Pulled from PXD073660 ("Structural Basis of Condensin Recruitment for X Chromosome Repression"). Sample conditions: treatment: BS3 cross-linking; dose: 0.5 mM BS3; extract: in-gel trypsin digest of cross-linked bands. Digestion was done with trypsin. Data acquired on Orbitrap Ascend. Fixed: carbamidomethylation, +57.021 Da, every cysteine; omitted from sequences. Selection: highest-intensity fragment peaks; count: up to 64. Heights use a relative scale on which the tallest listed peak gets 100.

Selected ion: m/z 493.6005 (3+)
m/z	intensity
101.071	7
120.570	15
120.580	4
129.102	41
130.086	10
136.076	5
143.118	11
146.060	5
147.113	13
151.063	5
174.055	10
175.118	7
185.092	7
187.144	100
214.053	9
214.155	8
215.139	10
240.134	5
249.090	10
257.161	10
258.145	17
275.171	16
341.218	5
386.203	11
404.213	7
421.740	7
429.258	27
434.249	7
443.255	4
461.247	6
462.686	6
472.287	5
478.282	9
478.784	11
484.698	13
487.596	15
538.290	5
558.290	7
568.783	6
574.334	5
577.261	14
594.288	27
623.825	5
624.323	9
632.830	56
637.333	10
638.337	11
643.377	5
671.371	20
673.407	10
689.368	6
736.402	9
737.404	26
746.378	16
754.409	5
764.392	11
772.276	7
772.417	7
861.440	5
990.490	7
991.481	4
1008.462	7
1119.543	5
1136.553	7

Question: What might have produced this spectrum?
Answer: TIKKDEGIW[+3.9949]EQK
Confidence: strong

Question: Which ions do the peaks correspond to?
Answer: 101.071 Q immonium; 129.102 y1-H2O; 130.086 y1-NH3; 147.113 y1; 187.144 a2; 215.139 b2; 257.161 y2-H2O; 258.145 y2-NH3; 275.171 y2; 386.203 y3-H2O; 404.213 y3; 434.249 b8-H2O 2+; 443.255 b8 2+; 487.596 parent-H2O 3+; 538.290 b9 2+; 568.783 y9 2+; 577.261 y4-NH3; 594.288 y4; 623.825 y10-H2O 2+; 632.830 y10 2+; 689.368 y11 2+; 746.378 y6-H2O; 754.409 b7-H2O; 764.392 y6; 772.417 b7; 1008.462 y8; 1136.553 y9

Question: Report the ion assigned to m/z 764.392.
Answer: Identity of m/z 764.392: y6 - the last 6 residues (GIWEQK), charge 1+.

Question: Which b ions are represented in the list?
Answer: b2, b7, b8 and b9.